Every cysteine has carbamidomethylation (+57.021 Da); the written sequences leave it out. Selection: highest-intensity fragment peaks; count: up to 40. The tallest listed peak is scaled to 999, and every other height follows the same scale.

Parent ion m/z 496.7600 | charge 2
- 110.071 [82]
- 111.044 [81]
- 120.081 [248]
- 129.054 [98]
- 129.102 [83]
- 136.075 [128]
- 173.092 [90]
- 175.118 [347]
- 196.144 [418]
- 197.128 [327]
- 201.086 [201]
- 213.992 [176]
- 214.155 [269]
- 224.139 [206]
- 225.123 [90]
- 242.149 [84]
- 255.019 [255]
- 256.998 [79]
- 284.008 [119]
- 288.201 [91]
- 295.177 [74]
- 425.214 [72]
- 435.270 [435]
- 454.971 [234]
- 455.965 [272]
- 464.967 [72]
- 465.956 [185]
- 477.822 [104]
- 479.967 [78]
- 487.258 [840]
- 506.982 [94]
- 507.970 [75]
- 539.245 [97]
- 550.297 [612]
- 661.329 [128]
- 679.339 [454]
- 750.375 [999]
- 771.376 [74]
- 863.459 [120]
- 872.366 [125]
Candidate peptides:
1. QLAEDFLR as its M+1 isotope, 90%
Formula: C44H70N12O14
Share of listed intensity explained: 62%
Bonds covered: 7 of 7
Source protein: Probable ATP-dependent RNA helicase DDX17 (DDX17, Q92841)
Position in protein: 365-372
Organism: Homo sapiens
Measured neutral mass: 991.505 Da (M+1 peak)
Stretches of unproven order: none
Explained peaks: Imm-F (120.081) | int. AE-CO (173.092) | y1 (175.118) | int. AE (201.086) | a2 (214.155) | b2-H2O (224.139) | b2-NH3 (225.123) | b2 (242.149) | y2 (288.201) | b3-H2O (295.177) | y3 (435.270) | p-H2O 2+ (487.258) | b5-H2O (539.245) | y4 (550.297) | y5-H2O (661.329) | y5 (679.339) | y6 (750.375) | y7 (863.459)

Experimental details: Biological source: Homo sapiens. Enzyme used for proteolysis: trypsin. Dissociation method: HCD.